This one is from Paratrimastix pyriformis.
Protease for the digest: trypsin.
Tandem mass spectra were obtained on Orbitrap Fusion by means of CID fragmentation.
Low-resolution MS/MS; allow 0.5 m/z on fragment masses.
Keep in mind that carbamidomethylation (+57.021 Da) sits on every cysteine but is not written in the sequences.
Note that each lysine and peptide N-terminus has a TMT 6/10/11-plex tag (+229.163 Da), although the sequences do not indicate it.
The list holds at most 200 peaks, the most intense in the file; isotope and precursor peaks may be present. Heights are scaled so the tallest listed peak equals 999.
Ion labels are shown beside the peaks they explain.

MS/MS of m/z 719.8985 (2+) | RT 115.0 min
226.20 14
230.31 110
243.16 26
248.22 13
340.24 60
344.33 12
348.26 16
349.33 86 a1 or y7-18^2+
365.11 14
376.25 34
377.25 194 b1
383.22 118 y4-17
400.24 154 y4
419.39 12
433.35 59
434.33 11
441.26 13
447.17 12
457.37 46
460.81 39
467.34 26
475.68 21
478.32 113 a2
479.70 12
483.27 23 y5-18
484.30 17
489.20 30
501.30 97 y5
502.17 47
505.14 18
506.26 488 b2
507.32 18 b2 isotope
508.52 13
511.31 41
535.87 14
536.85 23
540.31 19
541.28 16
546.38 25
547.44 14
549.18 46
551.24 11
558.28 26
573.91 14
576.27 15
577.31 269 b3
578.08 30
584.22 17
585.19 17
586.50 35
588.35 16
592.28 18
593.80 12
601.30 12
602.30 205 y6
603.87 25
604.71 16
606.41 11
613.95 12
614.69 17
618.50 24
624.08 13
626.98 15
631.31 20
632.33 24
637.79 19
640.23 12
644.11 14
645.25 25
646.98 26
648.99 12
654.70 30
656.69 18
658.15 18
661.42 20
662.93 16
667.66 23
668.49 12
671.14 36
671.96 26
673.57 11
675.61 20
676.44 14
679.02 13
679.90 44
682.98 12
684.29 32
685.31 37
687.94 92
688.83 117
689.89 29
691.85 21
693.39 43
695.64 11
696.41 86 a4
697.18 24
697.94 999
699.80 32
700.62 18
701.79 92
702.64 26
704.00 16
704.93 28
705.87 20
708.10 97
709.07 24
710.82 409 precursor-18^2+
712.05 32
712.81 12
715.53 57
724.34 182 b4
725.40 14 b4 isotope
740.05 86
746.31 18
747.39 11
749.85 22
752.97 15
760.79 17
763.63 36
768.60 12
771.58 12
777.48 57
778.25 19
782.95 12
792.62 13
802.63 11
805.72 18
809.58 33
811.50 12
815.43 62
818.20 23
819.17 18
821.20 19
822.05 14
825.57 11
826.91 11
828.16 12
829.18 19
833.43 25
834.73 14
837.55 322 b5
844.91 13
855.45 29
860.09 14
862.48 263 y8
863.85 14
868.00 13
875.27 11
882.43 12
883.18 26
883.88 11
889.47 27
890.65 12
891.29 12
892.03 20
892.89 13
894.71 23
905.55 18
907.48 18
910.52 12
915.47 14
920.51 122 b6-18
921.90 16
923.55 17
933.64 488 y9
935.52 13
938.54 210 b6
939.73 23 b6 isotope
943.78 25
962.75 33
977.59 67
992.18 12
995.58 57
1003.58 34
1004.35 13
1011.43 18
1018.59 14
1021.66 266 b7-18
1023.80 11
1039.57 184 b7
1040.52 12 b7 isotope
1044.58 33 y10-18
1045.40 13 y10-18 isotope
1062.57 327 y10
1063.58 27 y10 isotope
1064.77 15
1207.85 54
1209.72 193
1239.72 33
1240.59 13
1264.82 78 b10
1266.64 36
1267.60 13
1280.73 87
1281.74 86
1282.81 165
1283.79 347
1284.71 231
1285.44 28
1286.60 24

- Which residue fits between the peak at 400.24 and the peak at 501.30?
  Peak-to-peak difference 101.06; matches threonine (T), residue mass 101.05.

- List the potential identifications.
  FEAFLTTPAGR
Reliability: 99%

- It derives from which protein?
  Membrane protein YdfJ (PAPYR_6054, A0ABQ8UNB8), residues 966 to 976.

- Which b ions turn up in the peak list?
  b1, b2, b3, b4, b5, b6, b7 and b10.

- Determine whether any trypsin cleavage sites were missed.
  No.

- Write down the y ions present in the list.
  y4, y5, y6, y8, y9 and y10.